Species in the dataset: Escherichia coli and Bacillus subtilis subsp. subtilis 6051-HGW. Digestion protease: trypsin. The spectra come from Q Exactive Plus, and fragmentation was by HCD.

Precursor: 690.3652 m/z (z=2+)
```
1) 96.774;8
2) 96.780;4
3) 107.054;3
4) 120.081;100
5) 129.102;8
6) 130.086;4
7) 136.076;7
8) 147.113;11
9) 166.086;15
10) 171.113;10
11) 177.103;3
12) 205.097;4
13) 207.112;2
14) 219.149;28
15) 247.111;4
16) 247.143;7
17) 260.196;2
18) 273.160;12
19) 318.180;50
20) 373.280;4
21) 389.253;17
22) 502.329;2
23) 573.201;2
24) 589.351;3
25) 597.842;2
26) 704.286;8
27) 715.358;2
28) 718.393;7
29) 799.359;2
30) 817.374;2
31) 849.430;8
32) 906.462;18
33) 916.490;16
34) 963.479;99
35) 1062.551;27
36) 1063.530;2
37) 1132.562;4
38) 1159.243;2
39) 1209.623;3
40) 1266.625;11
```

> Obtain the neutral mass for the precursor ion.
Using (m/z − 1.00728) × 2, the mass is 1378.716 Da.

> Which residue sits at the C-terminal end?
Lysine [K].

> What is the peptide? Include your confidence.
IGFVGGMESELIK
Reliability: 0.99

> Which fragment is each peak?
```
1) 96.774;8 [?]
2) 96.780;4 [?]
3) 107.054;3 [?]
4) 120.081;100 [Imm-F]
5) 129.102;8 [y1-H2O]
6) 130.086;4 [y1-NH3]
7) 136.076;7 [?]
8) 147.113;11 [y1]
9) 166.086;15 [?]
10) 171.113;10 [b2]
11) 177.103;3 [internal GF-CO]
12) 205.097;4 [internal GF]
13) 207.112;2 [?]
14) 219.149;28 [internal FV-CO]
15) 247.111;4 [?]
16) 247.143;7 [internal FV]
17) 260.196;2 [y2]
18) 273.160;12 [?]
19) 318.180;50 [b3]
20) 373.280;4 [y3]
21) 389.253;17 [?]
22) 502.329;2 [y4]
23) 573.201;2 [?]
24) 589.351;3 [y5]
25) 597.842;2 [?]
26) 704.286;8 [?]
27) 715.358;2 [?]
28) 718.393;7 [y6]
29) 799.359;2 [?]
30) 817.374;2 [?]
31) 849.430;8 [y7]
32) 906.462;18 [y8]
33) 916.490;16 [?]
34) 963.479;99 [y9]
35) 1062.551;27 [y10]
36) 1063.530;2 [?]
37) 1132.562;4 [?]
38) 1159.243;2 [?]
39) 1209.623;3 [y11]
40) 1266.625;11 [y12]
```

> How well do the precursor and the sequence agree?
The deviation from the calculated m/z of 690.3656 is -0.6 ppm.

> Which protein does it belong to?
ABC transporter guanosine-binding protein NupN (nupN, O05252, Bacillus subtilis), residues 167 to 179.